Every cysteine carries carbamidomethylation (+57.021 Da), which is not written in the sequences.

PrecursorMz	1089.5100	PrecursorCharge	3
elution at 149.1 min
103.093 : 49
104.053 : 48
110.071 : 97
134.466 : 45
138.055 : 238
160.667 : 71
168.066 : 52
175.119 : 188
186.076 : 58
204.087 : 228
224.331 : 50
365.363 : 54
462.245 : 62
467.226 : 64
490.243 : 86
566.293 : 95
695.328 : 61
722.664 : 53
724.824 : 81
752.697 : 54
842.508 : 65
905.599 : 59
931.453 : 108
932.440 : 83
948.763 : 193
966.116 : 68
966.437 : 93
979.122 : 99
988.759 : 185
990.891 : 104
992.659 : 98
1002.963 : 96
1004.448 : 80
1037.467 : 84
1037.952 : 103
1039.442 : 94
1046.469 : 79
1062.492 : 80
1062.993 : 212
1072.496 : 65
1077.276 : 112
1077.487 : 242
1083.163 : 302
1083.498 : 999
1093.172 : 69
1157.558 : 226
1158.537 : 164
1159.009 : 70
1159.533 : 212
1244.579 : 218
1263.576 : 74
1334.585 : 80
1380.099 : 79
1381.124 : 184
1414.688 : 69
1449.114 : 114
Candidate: QQLHGQEQGHHGQEEQGLSPEHVEVYER with an M+1 precursor (strong)
Modifications: none | Elemental formula: C137H205N45O49 | Calculated monoisotopic mass: 3264.4933 Da | Matched intensity: 47% | Source protein: Protamine-2 (PRM2, P04554) | Protein's organism: Homo sapiens | Precursor neutral mass: 3265.508 Da (M+1 peak)
Interpreted peaks: 110.071 = imm. H; 175.119 = y1; 467.226 = y3; 490.243 = b4-NH3; 566.293 = y4; 695.328 = y5; 724.824 = b13-NH3++; 931.453 = y7; 932.440 = b8-NH3; 1002.963 = b18-NH3++; 1046.469 = b19-NH3++; 1083.163 = parent-H2O+++; 1083.498 = parent-NH3+++; 1157.558 = y9; 1159.009 = b21-H2O++; 1159.533 = b21-NH3++; 1244.579 = y10; 1263.576 = b11-NH3; 1380.099 = y24++; 1414.688 = y12

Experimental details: The sample was obtained from Homo sapiens. Sample conditions: material: ejaculated spermatozoa. For digestion, trypsin was used. The spectra were recorded with HCD fragmentation.